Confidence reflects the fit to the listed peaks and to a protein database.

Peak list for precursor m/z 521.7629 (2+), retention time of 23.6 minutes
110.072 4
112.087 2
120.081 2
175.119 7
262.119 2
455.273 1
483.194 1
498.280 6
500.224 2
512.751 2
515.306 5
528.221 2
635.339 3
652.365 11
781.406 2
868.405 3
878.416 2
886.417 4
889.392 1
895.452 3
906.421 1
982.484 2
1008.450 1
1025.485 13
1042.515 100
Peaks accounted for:
- 175.119: y1 +R
- 515.306: y4 +PSR
- 652.365: y5 +H
- 781.406: y6 +E
- 895.452: y7 +N
- 262.119: b2 +FN
- 528.221: b4 +EH
- 868.405: b7 +PSR
- 498.280: y4-17
- 635.339: y5-17
- 500.224: a4
- 1042.515: prec
- 110.072: imm(H)
- 112.087: imm(R-17)
- 120.081: imm(F)
Interpretation: FNEHPSRR (high, 99%)
Modified residues: none | Elemental formula: C44H67N17O13 | Calculated monoisotopic mass: 1041.5104 Da | Precursor error: +0.8 ppm | Intensity explained: 84% | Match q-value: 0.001 | Taxon: Homo sapiens | Observed mass: 1041.511 Da | Order not shown by the fragments: P5-R7

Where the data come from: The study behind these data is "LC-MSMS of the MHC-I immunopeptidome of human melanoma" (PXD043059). Material from Homo sapiens was analysed. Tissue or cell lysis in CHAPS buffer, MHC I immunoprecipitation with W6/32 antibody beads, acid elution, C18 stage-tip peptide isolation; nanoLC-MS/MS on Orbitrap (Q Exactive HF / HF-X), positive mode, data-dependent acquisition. Conditions of this sample: extract: MHC class I immunoprecipitated peptides. Protease treatment was omitted before the peptides were measured.